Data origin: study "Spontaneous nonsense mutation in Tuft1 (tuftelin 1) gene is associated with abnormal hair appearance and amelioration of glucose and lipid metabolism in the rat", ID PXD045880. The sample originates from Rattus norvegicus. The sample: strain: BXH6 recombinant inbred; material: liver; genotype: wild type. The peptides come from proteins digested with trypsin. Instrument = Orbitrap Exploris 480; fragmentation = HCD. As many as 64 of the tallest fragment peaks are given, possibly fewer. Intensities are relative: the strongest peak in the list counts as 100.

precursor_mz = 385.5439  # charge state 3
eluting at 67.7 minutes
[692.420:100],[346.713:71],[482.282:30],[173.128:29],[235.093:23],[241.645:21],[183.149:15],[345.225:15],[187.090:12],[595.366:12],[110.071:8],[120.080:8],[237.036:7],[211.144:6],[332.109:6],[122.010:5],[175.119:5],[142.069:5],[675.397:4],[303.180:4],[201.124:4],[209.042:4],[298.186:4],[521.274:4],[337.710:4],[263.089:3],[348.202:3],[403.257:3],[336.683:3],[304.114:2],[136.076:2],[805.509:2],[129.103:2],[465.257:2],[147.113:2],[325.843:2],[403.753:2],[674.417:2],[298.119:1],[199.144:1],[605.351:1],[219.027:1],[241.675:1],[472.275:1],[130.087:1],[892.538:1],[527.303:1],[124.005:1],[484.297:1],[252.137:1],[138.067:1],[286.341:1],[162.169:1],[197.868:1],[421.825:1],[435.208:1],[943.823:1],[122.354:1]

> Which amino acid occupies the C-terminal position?
Arginine, written R.

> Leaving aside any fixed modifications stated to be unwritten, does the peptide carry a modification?
Yes: methylthio (MMTS) blocking on C2.

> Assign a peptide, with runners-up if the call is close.
LC(mmts)SIPIHGIR
Conf.: secure, 99%
Could also be: none close

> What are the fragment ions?
110.071: imm H
173.128: int(SI-CO)
175.119: y1
183.149: int(IP-CO)
201.124: int(SI)
209.042: int(C(mmts)S-CO)
211.144: int(IP)
219.027: int(C(mmts)S-H2O)
235.093: a2
237.036: int(C(mmts)S)
241.645: y4 2+
263.089: b2
298.186: y5 2+
332.109: b3-H2O
345.225: y3
346.713: y6 2+
348.202: int(PIH)
403.257: y7 2+
465.257: y4-NH3
482.282: y4
521.274: y9 2+
595.366: y5
675.397: y6-NH3
692.420: y6
805.509: y7
892.538: y8